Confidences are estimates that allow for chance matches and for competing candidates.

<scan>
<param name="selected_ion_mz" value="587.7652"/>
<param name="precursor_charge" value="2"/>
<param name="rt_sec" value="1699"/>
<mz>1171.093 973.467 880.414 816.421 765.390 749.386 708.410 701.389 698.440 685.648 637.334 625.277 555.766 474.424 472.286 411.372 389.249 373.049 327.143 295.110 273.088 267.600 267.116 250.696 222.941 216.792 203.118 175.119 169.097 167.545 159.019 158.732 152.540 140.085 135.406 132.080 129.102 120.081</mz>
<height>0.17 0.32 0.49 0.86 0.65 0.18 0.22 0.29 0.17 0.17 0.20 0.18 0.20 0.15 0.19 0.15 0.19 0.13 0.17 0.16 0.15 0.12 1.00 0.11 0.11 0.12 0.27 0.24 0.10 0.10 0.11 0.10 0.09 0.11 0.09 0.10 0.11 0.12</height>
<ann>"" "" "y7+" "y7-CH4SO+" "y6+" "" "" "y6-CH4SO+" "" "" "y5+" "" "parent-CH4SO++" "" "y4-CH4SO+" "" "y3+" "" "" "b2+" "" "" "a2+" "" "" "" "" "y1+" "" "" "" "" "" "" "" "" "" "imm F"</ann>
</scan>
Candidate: M(+15.99)FDQTM(+15.99)TIR
Chance of being right: 99%
PTMs: oxidation on M1 and oxidation on M6; Elemental formula: C48H79N13O17S2; Explained intensity: 55%; Source protein: Serine hydroxymethyltransferase (glyA, A0A2K8UBH2); Protein positions: 1-9; Stretches of unproven order: M1-F2, T5-M6, T7-I8

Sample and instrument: Origin (species): Candidatus Thiodictyon syntrophicum str. Cad16. The sample: strain: Cad16T; genome: GCA_002813775.1; material: cells from in situ dialysis bag culture; medium: autotrophic Pfennig's medium II; setting: Lake Cadagno chemocline, in situ. Proteins were subjected to digestion with trypsin. Fragmentation was carried out by HCD, with Q Exactive as the instrument.